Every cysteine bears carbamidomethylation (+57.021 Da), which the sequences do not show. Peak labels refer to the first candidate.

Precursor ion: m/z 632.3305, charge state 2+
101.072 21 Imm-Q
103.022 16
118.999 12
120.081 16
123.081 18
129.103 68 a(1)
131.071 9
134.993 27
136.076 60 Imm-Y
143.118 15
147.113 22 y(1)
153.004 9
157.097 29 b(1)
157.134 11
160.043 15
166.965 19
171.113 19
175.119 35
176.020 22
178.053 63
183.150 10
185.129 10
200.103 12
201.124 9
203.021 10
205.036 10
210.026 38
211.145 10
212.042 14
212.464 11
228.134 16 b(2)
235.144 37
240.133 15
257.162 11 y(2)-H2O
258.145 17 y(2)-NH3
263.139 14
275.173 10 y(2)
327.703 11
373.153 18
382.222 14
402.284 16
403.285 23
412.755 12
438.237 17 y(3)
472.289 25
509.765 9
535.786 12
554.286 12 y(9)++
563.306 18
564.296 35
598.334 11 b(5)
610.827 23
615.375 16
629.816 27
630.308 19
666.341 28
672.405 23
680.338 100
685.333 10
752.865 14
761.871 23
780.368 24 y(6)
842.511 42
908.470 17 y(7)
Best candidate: [Carbamyl]-LAQKNPMYQK
Probability correct: 85%
Also possible: something unlisted - 15%
Formula: C55H90N16O16S
Order not fixed by the main ion series: P6-M7

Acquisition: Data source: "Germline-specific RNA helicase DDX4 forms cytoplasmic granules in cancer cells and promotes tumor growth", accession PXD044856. The sample originates from Homo sapiens. Sample conditions: treatment: anti-DDX4 immunoprecipitation; extract: immunoprecipitate. Peptides were produced with trypsin as the protease. Instrument and fragmentation method: LTQ Orbitrap Elite, HCD.